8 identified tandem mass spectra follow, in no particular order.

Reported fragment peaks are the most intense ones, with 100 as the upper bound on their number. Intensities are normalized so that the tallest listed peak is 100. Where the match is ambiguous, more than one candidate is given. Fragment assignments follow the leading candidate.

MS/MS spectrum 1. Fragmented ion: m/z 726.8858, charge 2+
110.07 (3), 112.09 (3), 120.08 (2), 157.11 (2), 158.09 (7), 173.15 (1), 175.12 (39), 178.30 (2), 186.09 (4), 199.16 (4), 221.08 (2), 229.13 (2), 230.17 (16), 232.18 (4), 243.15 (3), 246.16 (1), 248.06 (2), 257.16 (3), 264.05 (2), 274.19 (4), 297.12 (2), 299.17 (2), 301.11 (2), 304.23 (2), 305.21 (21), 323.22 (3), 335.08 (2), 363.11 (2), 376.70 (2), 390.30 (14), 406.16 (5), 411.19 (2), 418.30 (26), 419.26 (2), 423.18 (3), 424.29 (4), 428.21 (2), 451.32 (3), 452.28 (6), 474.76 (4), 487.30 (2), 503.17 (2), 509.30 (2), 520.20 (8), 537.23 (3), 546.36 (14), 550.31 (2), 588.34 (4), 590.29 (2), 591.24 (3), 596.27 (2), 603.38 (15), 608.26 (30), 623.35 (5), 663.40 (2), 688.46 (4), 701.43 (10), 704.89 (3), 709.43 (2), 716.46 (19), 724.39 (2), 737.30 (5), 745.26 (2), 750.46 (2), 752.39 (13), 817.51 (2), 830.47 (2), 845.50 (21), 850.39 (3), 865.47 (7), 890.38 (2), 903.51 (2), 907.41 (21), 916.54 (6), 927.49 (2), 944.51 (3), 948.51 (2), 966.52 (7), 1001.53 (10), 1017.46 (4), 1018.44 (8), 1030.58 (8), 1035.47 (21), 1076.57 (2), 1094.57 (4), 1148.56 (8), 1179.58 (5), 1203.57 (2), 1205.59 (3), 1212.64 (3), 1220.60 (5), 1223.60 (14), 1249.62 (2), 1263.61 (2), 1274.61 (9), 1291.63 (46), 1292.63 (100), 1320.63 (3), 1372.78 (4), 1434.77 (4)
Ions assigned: y1 at 175.12; y2 at 274.19; y3 at 423.18; y4 at 537.23; y5 at 608.26; y6 at 737.30; y7 at 850.39; y8 at 907.41; y9 at 1035.47; b1 at 418.30; b2 at 546.36; b3 at 603.38; b4 at 716.46; b5 at 845.50; b6 at 916.54; b7 at 1030.58; b8 at 1179.58; y1-H2O at 157.11; y1-NH3 at 158.09; y2-NH3 at 257.16; y3-NH3 at 406.16; y4-NH3 at 520.20; y5-NH3 at 591.24; y8-NH3 at 890.38; y9-H2O at 1017.46; y9-NH3 at 1018.44; a1 at 390.30; a4 at 688.46; a5 at 817.51; internal-QG at 186.09; internal-NC[+45.9877] at 264.05; internal-QGL at 299.17; internal-ANC[+45.9877] at 335.08; internal-NC[+45.9877]V at 363.11; internal-QGLE at 428.21; R-NH3 immonium at 112.09; intact tag at 305.21
Candidate: [+304.2071]-LQGLEANC[+45.9877]VR
P(correct): 0.90
Species: Mus musculus

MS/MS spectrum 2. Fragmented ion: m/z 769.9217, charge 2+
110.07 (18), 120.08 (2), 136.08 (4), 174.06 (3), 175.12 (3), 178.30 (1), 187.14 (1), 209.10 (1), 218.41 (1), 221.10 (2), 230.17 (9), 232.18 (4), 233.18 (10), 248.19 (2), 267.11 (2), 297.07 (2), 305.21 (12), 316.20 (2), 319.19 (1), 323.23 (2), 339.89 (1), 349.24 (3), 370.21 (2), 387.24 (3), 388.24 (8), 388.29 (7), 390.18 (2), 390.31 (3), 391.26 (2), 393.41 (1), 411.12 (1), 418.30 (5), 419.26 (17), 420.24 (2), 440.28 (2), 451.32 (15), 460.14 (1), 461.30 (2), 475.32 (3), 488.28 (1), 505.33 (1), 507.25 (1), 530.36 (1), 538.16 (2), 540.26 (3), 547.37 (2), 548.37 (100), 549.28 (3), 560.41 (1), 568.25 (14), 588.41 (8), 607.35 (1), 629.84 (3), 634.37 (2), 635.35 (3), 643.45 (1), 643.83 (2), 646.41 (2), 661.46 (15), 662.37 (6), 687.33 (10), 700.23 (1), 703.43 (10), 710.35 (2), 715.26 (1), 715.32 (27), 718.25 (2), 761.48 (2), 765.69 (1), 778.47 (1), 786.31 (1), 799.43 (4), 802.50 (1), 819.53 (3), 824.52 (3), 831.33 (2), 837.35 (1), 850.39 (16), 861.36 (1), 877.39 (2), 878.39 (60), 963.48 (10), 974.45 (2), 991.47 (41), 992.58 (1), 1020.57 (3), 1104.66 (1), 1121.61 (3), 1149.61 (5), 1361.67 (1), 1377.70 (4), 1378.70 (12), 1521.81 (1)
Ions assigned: y1 at 451.32; y2 at 548.37; y3 at 661.46; y4 at 824.52; b1 at 419.26; b2 at 568.25; b3 at 715.32; b4 at 878.39; b5 at 991.47; y2-H2O at 530.36; y3-H2O at 643.45; b4-NH3 at 861.36; b5-NH3 at 974.45; a1 at 391.26; a2 at 540.26; a3 at 687.33; a4 at 850.39; a5 at 963.48; internal-C[+45.9877]F at 297.07; internal-C[+45.9877]FY at 460.14; F immonium at 120.08; Y immonium at 136.08; intact tag at 305.21
Candidate: [+304.2071]-NC[+45.9877]FYIPK[+304.2071]
P(correct): 0.90
Species: Mus musculus

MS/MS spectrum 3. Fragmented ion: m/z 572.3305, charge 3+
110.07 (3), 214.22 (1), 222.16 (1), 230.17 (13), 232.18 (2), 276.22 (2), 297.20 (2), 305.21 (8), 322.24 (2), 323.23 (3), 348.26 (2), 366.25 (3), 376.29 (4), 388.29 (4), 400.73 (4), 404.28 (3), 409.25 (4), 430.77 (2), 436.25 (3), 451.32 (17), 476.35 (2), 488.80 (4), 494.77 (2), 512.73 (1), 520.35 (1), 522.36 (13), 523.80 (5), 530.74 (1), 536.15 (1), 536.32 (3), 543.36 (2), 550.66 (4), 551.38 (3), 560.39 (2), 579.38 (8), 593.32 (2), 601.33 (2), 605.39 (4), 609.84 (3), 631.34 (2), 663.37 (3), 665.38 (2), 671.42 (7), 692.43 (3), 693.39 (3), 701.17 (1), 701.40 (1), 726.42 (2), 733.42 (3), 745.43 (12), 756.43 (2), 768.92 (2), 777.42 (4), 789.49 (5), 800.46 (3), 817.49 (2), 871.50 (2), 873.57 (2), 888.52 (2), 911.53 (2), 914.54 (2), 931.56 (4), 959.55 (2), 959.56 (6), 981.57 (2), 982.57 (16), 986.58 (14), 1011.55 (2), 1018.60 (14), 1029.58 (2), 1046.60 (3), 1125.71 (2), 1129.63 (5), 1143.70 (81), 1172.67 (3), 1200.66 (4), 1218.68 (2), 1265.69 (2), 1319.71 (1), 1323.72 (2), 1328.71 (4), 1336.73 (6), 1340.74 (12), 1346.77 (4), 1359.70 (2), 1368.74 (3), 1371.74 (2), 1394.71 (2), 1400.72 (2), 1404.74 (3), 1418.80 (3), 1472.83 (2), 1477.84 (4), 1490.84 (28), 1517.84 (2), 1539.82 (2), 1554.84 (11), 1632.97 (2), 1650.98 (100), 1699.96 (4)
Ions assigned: y1 at 451.32; y2 at 522.36; y4 at 756.43; b1 at 404.28; b2 at 560.39; b4 at 817.49; b4 2+ at 409.25; b5 at 888.52; b6 at 959.56; b7 at 1046.60; b7 2+ at 523.80; y3-CH4SO at 605.39; b2-NH3 at 543.36; b3-NH3 at 671.42; b4-NH3 at 800.46; b4-NH3 2+ at 400.73; b5-NH3 at 871.50; b5-NH3 2+ at 436.25; b8-CH4SO at 1129.63; b9-CH4SO at 1200.66; a1 at 376.29; a4 at 789.49; a6 at 931.56; a7 at 1018.60; intact tag at 305.21
Candidate: [TMTpro]-VRQEAASM[Oxidation]AK[TMTpro]
P(correct): 0.90
Monoisotopic mass: 1713.9693 Da | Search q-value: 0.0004 | Species: Mus musculus

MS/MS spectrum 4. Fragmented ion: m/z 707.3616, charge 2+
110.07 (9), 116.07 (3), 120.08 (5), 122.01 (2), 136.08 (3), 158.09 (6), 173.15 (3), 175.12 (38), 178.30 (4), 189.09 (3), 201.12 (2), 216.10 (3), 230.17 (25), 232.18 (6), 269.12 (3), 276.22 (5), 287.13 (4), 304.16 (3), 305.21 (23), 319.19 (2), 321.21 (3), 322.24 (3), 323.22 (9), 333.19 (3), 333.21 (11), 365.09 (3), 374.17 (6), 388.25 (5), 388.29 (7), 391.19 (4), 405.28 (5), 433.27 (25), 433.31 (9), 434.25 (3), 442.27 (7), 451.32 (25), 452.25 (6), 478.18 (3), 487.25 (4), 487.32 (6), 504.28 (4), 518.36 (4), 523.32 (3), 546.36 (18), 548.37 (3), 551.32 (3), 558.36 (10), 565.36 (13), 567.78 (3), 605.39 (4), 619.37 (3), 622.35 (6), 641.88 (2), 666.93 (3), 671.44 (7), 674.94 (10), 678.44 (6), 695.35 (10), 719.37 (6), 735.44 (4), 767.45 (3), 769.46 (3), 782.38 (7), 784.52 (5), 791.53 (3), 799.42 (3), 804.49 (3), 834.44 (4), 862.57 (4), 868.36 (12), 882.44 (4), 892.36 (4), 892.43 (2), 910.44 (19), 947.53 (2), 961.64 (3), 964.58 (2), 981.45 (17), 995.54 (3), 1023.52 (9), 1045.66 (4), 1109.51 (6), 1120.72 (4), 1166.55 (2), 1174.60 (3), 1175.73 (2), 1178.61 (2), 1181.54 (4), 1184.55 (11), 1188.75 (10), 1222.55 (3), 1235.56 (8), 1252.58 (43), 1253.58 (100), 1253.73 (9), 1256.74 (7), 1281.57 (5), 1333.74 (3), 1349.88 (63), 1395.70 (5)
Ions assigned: y1 at 175.12; y2 at 304.16; y3 at 391.19; y4 at 504.28; y6 at 719.37; y7 at 868.36; y8 at 981.45; b1 at 433.27; b2 at 546.36; b3 at 695.35; b4 at 782.38; b5 at 910.44; b6 at 1023.52; y1-NH3 at 158.09; y2-NH3 at 287.13; y3-NH3 at 374.17; y4-NH3 at 487.25; b5-H2O at 892.43; a1 at 405.28; a2 at 518.36; a5 at 882.44; a6 at 995.54; internal-C[+45.9877]SQ at 365.09; internal-IC[+45.9877]SQ at 478.18; intact tag at 305.21
Candidate: [+304.2071]-QIC[+45.9877]SQLSER
P(correct): 0.90
Species: Mus musculus

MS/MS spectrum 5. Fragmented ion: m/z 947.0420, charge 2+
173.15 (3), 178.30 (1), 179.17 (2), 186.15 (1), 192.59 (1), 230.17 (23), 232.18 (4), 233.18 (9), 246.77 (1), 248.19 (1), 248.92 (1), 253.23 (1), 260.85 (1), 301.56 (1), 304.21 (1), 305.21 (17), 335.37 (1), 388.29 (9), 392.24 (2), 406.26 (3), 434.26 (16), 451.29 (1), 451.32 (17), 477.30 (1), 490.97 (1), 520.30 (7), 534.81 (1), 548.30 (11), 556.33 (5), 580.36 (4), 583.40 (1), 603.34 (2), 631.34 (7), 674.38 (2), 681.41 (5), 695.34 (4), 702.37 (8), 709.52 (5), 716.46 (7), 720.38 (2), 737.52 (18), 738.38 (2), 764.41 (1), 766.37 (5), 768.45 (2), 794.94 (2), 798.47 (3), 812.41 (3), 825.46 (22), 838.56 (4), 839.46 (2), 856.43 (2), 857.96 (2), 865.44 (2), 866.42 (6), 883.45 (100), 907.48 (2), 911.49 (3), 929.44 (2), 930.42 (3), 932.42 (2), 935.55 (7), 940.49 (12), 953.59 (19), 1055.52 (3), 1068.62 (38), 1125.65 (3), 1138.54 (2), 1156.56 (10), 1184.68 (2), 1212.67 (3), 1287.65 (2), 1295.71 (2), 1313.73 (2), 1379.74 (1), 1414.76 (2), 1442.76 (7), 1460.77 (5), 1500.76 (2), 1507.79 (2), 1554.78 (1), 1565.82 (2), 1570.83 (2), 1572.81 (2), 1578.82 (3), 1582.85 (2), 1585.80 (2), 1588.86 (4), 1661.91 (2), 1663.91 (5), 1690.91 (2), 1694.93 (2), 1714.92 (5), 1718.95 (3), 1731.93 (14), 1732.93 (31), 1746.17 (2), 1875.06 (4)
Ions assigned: y1 at 451.32; y2 at 580.36; y3 at 681.41; y4 at 768.45; y5 at 825.46; y6 at 940.49; y7 at 1055.52; y8 at 1156.56; b1 at 737.52; b2 at 838.56; b3 at 953.59; b4 at 1068.62; b4 2+ at 534.81; b5 at 1125.65; b6 at 1212.67; b7 at 1313.73; b8 at 1442.76; y8-H2O at 1138.54; b7-H2O at 1295.71; a1 at 709.52; a6 at 1184.68; a8 at 1414.76; intact tag at 305.21
Candidate: [TMTpro]-K[TMTpro]TDDGSTEK[TMTpro]
P(correct): 0.99
Monoisotopic mass: 1892.0673 Da | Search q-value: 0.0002 | Species: Mus musculus

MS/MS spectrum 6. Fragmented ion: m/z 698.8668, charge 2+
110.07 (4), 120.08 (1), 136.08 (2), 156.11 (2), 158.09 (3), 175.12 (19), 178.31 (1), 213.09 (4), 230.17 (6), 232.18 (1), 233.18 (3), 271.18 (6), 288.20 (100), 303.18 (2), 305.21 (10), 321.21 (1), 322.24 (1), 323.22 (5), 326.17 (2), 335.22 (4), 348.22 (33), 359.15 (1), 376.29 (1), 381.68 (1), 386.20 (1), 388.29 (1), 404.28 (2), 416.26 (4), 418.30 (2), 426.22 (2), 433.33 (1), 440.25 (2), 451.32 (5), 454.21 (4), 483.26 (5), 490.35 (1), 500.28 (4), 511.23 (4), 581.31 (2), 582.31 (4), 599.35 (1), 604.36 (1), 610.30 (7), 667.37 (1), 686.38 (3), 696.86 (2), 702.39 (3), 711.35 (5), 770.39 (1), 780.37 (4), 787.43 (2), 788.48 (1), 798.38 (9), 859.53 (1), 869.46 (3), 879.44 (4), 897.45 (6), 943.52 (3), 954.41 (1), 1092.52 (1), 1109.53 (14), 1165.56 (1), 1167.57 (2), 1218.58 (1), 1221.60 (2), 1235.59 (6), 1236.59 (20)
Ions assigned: y1 at 175.12; y2 at 288.20; y4 at 500.28; y5 at 599.35; y6 at 686.38; y7 at 787.43; y9 at 943.52; b1 at 454.21; b2 at 511.23; b3 at 610.30; b4 at 711.35; b5 at 798.38; b6 at 897.45; b8 at 1109.53; y1-NH3 at 158.09; y2-NH3 at 271.18; y3-NH3 at 386.20; y4-NH3 at 483.26; b5-H2O at 780.37; b6-H2O at 879.44; a1 at 426.22; a3 at 582.31; a5 at 770.39; a6 at 869.46; internal-PD at 213.09; internal-PDI at 326.17; intact tag at 305.21
Candidate: [+304.2071]-C[+45.9877]GVTSVPDIR
P(correct): 0.90
Species: Mus musculus

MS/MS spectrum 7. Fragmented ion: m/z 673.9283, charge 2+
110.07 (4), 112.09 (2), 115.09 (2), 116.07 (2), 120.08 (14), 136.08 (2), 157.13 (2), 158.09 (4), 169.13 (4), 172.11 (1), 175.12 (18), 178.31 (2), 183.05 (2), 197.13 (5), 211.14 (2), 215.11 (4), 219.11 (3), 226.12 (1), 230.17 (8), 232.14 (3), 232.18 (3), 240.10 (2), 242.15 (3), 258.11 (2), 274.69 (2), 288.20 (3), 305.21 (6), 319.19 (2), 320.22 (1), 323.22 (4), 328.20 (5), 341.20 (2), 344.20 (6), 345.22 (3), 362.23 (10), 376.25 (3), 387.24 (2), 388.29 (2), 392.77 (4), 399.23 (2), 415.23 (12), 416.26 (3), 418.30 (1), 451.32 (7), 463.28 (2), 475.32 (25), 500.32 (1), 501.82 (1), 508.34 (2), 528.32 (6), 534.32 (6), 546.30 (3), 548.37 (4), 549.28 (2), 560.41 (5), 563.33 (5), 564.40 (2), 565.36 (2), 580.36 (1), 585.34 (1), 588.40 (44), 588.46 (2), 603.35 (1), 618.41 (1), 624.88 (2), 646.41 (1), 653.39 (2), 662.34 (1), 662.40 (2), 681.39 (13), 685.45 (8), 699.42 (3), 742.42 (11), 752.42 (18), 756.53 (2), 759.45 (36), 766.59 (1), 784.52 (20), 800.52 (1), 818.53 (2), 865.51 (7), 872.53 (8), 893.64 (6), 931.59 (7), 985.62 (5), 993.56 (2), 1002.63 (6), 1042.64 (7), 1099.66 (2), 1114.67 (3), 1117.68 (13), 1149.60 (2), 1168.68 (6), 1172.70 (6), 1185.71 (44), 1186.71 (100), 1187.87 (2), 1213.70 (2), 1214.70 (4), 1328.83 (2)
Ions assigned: y1 at 175.12; y2 at 232.14; y3 at 345.22; y4 at 416.26; y5 at 563.33; y6 at 662.40; y7 at 759.45; y8 at 872.53; y9 at 985.62; b1 at 362.23; b2 at 475.32; b3 at 588.40; b4 at 685.45; b5 at 784.52; b6 at 931.59; b7 at 1002.63; y1-NH3 at 158.09; y2-NH3 at 215.11; y3-NH3 at 328.20; y4-NH3 at 399.23; y5-NH3 at 546.30; y7-NH3 at 742.42; a3 at 560.41; a5 at 756.53; internal-ALG at 242.15; internal-PVF at 344.20; internal-PVFA at 415.23; internal-PVFAL at 528.32; R-NH3 immonium at 112.09; F immonium at 120.08; intact tag at 305.21
Candidate: [TMTpro]-GLIPVFALGR
P(correct): 0.99
Monoisotopic mass: 1345.8406 Da | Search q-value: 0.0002 | Species: Mus musculus

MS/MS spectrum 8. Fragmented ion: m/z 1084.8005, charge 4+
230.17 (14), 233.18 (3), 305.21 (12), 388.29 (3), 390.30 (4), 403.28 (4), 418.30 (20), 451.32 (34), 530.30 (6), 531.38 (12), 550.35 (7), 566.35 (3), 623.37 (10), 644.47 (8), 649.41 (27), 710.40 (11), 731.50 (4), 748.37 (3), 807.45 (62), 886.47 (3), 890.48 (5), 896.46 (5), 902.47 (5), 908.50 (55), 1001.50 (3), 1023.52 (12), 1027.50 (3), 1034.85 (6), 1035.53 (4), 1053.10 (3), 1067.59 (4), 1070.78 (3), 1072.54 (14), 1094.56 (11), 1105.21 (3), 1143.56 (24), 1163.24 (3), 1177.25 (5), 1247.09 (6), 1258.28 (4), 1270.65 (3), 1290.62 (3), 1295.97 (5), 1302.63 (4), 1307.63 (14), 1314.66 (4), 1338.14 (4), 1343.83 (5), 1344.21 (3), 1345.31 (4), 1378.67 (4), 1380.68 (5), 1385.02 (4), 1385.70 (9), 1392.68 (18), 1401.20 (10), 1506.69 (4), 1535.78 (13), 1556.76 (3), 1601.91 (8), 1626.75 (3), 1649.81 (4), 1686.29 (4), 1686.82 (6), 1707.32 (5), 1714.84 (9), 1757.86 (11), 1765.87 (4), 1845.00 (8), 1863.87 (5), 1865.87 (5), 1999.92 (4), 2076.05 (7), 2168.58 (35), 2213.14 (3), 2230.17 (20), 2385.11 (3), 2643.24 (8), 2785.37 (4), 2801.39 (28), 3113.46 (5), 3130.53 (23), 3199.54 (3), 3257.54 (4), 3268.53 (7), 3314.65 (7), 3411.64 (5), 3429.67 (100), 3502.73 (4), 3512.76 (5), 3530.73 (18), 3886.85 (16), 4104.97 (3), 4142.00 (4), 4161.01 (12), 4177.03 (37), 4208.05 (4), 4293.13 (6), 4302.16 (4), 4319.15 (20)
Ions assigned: y1 at 451.32; y2 at 566.35; y3 at 623.37; y4 at 710.40; y5 at 807.45; y6 at 908.50; y7 at 1023.52; y8 at 1094.56; y12 at 1535.78; b1 at 418.30; b2 at 531.38; b3 at 644.47; b4 at 731.50; b10 at 1343.83; b12 at 1601.91; b15 at 1845.00; b18 at 2230.17; b23 at 2801.39; b23 2+ at 1401.20; b28 3+ at 1105.21; b29 2+ at 1714.84; b29 3+ at 1143.56; b30 3+ at 1177.25; y6-H2O at 890.48; b18-NH3 at 2213.14; b21-NH3 2+ at 1270.65; b23-NH3 2+ at 1392.68; b26-NH3 2+ at 1556.76; b29-NH3 at 3411.64; a1 at 390.30; precursor 2+ at 2168.58; intact tag at 305.21
Candidate: [TMTpro]-ILISLATGNREEGGENRDQAQEDAQEIADTPSGDK[TMTpro]
P(correct): 0.99
Monoisotopic mass: 4335.1712 Da | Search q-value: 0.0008 | Species: Mus musculus

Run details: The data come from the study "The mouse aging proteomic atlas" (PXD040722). Sample from Mus musculus. Enzymatic digestion was performed using trypsin. Instrument of acquisition: Orbitrap Fusion Lumos.